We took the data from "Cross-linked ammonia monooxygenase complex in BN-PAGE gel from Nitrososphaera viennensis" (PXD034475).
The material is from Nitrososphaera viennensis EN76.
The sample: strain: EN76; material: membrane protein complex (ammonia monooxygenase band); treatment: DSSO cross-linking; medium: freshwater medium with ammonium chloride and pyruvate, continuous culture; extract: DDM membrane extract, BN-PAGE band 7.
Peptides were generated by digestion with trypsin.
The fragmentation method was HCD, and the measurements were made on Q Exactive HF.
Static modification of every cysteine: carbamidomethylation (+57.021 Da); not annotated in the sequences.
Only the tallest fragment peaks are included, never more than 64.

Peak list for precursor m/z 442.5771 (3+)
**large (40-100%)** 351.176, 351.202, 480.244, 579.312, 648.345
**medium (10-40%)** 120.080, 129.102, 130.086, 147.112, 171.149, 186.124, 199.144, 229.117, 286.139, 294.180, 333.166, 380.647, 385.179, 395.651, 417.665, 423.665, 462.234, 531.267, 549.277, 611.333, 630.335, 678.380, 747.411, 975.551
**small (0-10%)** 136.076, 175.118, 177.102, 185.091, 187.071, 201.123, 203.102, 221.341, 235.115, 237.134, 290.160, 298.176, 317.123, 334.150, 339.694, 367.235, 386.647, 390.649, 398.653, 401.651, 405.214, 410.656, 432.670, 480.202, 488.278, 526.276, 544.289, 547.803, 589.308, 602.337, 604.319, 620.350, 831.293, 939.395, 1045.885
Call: NVHPTVVVEGFK
P(correct): 99%
Modifications: none | Formula: C61H96N16O17 | Precursor error: -3.4 ppm | Explained intensity: 74% | Backbone bonds with an ion: 8 of 11 | Protein match: Archaeal thermosome (ths4, A0A060HLU1) | Residues: 117-128 | Taxon: Nitrososphaera viennensis
Peak annotations: 120.080 imm(F), 129.102 y1-H2O, 130.086 y1-NH3, 147.112 y1, 171.149 internal-VV-CO, 186.124 a2, 187.071 internal-EG, 199.144 internal-VV, 201.123 internal-TV, 229.117 internal-VE, 237.134 internal-VH, 286.139 internal-VEG, 290.160 y5++, 294.180 y2, 298.176 internal-PTV, 333.166 b3-H2O, 334.150 b3-NH3, 339.694 y6++, 351.176 b3, 351.202 y3, 462.234 y4-H2O, 480.244 y4, 488.278 y9++, 531.267 b5-H2O, 547.803 y10-H2O++, 549.277 b5, 579.312 y5, 620.350 a6, 630.335 b6-H2O, 648.345 b6, 678.380 y6, 747.411 b7, 975.551 y9